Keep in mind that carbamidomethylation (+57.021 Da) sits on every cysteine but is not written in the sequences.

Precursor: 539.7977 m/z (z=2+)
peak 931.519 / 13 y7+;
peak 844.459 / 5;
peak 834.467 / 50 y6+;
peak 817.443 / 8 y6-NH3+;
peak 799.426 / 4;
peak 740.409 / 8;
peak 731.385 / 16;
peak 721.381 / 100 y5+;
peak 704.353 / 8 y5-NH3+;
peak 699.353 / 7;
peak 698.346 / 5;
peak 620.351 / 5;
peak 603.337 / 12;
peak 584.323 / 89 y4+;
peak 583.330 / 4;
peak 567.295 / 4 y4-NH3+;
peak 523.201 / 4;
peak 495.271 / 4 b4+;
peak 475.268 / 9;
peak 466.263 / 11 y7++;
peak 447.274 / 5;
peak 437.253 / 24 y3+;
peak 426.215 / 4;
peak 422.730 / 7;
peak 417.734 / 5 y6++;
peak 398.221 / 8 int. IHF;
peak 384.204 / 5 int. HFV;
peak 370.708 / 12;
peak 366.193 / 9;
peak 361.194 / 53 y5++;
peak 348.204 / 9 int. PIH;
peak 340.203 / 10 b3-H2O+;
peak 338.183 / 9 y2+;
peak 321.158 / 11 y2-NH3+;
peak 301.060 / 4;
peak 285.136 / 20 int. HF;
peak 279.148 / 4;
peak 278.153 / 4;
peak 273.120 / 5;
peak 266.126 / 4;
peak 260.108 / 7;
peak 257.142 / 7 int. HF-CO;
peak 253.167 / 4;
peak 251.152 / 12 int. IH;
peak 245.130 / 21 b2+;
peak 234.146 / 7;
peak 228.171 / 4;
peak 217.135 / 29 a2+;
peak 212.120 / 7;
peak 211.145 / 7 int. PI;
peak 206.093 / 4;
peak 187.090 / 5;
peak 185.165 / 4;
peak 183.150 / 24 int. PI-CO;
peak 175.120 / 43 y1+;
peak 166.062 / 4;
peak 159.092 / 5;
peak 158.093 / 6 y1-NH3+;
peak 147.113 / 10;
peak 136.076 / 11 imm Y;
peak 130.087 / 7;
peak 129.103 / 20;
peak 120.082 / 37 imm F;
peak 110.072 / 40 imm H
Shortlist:
1) FPIHFVYR (99%)
Chemical formula: C55H75N13O10
Mass error: +4.5 ppm
Backbone bonds with an ion: 7 of 7
Neutral mass: 1077.581 Da

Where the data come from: The biological material was derived from Homo sapiens. Fragmented using HCD.